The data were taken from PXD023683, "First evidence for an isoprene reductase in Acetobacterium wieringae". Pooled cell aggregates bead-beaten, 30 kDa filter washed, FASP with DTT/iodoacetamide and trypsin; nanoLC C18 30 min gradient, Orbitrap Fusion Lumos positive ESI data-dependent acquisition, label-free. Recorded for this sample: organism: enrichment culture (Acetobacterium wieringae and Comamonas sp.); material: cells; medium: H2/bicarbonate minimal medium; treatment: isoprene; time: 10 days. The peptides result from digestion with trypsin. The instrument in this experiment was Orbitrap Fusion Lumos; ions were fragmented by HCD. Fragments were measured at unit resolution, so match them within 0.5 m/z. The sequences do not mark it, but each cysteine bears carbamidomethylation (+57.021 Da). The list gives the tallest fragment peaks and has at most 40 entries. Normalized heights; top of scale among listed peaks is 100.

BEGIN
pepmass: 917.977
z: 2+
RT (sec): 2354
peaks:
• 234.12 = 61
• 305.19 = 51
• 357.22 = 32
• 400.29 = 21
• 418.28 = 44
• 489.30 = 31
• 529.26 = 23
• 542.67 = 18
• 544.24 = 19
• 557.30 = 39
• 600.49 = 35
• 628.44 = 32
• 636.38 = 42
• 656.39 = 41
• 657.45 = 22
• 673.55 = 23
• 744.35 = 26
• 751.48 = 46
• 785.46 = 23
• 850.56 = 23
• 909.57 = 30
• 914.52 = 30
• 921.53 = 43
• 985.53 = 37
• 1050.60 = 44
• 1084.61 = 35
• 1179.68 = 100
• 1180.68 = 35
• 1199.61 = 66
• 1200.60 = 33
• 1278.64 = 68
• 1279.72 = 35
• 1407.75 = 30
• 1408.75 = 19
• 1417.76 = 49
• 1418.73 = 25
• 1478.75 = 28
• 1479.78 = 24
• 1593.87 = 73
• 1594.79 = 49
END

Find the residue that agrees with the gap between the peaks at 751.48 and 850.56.
The gap amounts to 99.08; the matching residue is valine (V) at residue mass 99.07.

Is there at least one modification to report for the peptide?
No reportable modification.

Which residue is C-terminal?
Residue: lysine (K).

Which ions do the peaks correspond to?
y2 +SK = 234.12, y3 +A = 305.19, y4 +L = 418.28, y5 +A = 489.30, y6 +F = 636.38, y7 +D = 751.48, y8 +V = 850.56, y9 +A = 921.53, y10 +E = 1050.60, y11 +E = 1179.68, y12 +V = 1278.64, y13 +E = 1407.75, y14 +A = 1478.75, y15 +D = 1593.87, b3 +KID = 357.22, b5 +AE = 557.30, b6 +V = 656.39, b7 +E = 785.46, b8 +E = 914.52, b9 +A = 985.53, b10 +V = 1084.61, b10^2 = 542.67, b11 +D = 1199.61, b11^2 = 600.49, b13 +FA = 1417.76, a5 = 529.26, a6 = 628.44, a4 or y4-H2O = 400.29, b6 iso1 = 657.45, y11 iso1 = 1180.68, b11 iso1 = 1200.60, y12 iso1 = 1279.72, y13 iso1 = 1408.75, b13 iso1 = 1418.73, y14 iso1 = 1479.78, y15 iso1 = 1594.79

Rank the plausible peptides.
KIDAEVEEAVDFALASK (confidence 99%)

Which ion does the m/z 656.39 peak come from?
m/z 656.39 is labelled b6, which refers to the first 6 residues (KIDAEV), charge 1+.

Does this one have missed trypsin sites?
Missed cleavages: 1; C-terminal to K1.